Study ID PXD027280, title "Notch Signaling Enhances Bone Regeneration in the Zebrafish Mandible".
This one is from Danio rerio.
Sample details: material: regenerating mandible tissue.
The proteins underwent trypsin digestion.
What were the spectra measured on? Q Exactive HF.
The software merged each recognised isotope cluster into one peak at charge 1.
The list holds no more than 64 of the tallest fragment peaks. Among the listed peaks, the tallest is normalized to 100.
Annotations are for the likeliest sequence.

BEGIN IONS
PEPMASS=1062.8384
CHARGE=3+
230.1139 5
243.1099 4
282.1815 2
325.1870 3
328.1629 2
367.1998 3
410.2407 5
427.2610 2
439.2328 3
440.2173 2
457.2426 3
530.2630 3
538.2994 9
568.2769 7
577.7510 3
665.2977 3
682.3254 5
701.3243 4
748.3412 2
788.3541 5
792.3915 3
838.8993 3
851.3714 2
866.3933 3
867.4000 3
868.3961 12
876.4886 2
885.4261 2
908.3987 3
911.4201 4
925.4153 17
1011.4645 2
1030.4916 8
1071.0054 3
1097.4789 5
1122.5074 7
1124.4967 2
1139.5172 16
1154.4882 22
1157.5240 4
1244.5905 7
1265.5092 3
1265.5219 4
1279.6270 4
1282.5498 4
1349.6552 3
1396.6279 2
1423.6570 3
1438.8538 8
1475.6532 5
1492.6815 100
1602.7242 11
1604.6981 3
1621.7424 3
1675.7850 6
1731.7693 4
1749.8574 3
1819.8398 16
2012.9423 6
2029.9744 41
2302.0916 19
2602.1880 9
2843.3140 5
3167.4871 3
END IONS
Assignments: y3 +GYK = 367.1998, y4 +Y = 530.2630, y6 +GN = 701.3243, y7 +S = 788.3541, y8 +H = 925.4153, y10 +GD = 1097.4789, y11 +G = 1154.4882, y11++ = 577.7510, y12 +Q = 1282.5498, y14 +PL = 1492.6815, y17 +AQQ = 1819.8398, y19 +PI = 2029.9744, y22 +GSQ = 2302.0916, y23++ +W = 1244.5905, y24 +N = 2602.1880, b2 +QT = 230.1139, b4 +IN = 457.2426, b7 +QNW = 885.4261, b10 +GSQ = 1157.5240, y8-NH3 = 908.3987, y12-NH3 = 1265.5219, y14-NH3 = 1475.6532, y15-H2O = 1602.7242, y16-NH3 = 1731.7693, y16-NH3++ = 866.3933, y19-NH3 = 2012.9423, y20-NH3++ = 1071.0054, b3-H2O = 325.1870, b4-H2O = 439.2328, b4-NH3 = 440.2173, b5-NH3 = 568.2769, b6-NH3 = 682.3254, b7-H2O = 867.4000, b7-NH3 = 868.3961, b9-H2O = 1011.4645, b10-H2O = 1139.5172, b12-H2O = 1349.6552, int NQ = 243.1099, int PIA = 282.1815, int AQQ = 328.1629, int QPIA = 410.2407, int PIAQQ = 538.2994
Likeliest peptide: QTINQNWGSQPIAQQPLQGGDHSGNYGYK (prob. 99%)
Modifications: none
Explained intensity: 83%
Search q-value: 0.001
Taxon: Danio rerio